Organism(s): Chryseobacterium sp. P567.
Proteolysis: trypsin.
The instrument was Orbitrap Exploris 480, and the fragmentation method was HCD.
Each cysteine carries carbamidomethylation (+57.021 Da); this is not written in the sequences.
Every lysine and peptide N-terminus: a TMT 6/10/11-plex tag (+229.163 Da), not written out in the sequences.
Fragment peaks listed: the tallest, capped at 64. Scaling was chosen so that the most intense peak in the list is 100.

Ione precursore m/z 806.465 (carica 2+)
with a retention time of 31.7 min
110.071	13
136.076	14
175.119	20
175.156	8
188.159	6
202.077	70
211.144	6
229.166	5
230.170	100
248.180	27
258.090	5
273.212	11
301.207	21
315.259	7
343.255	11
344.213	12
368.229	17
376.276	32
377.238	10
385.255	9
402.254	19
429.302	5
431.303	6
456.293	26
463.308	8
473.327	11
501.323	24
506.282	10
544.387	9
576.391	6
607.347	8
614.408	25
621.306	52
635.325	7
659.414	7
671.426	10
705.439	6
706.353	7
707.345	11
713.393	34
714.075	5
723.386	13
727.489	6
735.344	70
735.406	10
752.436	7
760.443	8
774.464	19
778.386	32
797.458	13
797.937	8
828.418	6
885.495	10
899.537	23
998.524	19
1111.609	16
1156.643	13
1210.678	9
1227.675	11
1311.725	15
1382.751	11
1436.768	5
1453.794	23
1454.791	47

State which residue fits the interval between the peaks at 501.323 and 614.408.
Observed difference: 113.085. Matching residue: leucine or isoleucine (L/I). Residue mass: 113.084.

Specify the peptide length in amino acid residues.
It has 13 residues.

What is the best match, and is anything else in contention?
ATVIGLN(deam)QEAPLR
Estimated probability: 0.99
Other candidates: none

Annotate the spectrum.
175.119: y(1), 230.170: whole tag, 273.212: a(1), 301.207: b(1), 368.229: y(3)-NH3, 385.255: y(3), 402.254: b(2), 456.293: y(4), 473.327: a(3), 501.323: b(3), 614.408: b(4), 671.426: b(5), 713.393: y(6), 797.458: p-H2O(2+), 828.418: y(7), 899.537: b(7), 998.524: y(9), 1111.609: y(10), 1156.643: b(9), 1210.678: y(11), 1227.675: b(10), 1311.725: y(12)